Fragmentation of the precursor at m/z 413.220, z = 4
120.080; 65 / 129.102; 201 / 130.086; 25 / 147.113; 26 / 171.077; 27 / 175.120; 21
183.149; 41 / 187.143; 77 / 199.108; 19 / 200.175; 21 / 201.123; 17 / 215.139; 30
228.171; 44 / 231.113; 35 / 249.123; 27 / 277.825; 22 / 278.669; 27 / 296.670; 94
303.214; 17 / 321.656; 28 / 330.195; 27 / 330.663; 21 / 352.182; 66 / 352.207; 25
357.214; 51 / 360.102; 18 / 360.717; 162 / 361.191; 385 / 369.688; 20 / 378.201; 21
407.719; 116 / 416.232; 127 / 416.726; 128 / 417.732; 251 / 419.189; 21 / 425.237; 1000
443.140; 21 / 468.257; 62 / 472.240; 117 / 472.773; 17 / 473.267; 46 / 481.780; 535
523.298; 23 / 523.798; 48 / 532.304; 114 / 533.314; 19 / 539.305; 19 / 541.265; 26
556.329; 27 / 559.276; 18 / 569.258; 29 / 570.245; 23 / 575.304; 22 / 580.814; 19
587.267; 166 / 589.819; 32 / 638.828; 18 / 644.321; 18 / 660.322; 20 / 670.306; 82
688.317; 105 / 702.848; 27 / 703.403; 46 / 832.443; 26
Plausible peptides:
1. KVEDDTIEFNRRK 99%
PTMs: none | Elemental formula: C70H116N22O24 | Intensity explained: 70% | Organism: Trichoplusia ni | Precursor neutral mass: 1648.851 Da
Peak labels:
* 147.113 = y1
* 303.214 = y2
* 360.717 = y5^2
* 425.237 = y6^2
* 481.780 = y7^2
* 532.304 = y8^2
* 589.819 = y9^2
* 228.171 = b2
* 357.214 = b3
* 472.240 = b4
* 587.267 = b5
* 688.317 = b6
* 129.102 = y1-H2O
* 130.086 = y1-NH3
* 556.329 = y4-NH3
* 278.669 = y4-NH3^2
* 703.403 = y5-NH3
* 352.207 = y5-NH3^2
* 832.443 = y6-NH3
* 416.232 = y6-H2O^2
* 416.726 = y6-NH3^2
* 472.773 = y7-H2O^2
* 473.267 = y7-NH3^2
* 523.298 = y8-H2O^2
* 580.814 = y9-H2O^2
* 702.848 = y11-H2O^2
* 569.258 = b5-H2O
* 570.245 = b5-NH3
* 670.306 = b6-H2O
* 200.175 = a2
* 660.322 = a6
* 187.143 = int TI-CO
* 215.139 = int TI
* 360.102 = int EDD
* 120.080 = imm. F

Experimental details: Organism: Trichoplusia ni. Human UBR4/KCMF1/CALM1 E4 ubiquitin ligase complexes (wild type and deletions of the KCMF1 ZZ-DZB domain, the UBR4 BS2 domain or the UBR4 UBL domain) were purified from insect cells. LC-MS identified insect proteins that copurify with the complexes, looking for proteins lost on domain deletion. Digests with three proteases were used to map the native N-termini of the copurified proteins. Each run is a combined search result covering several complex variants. The sample: strain: High Five cells; material: purified recombinant human UBR4/KCMF1/CALM1 complex with copurified insect proteins; extract: HisTrap affinity and size-exclusion purification. The peptides come from proteins digested with trypsin. Recorded with HCD fragmentation (instrument: Orbitrap Exploris 480).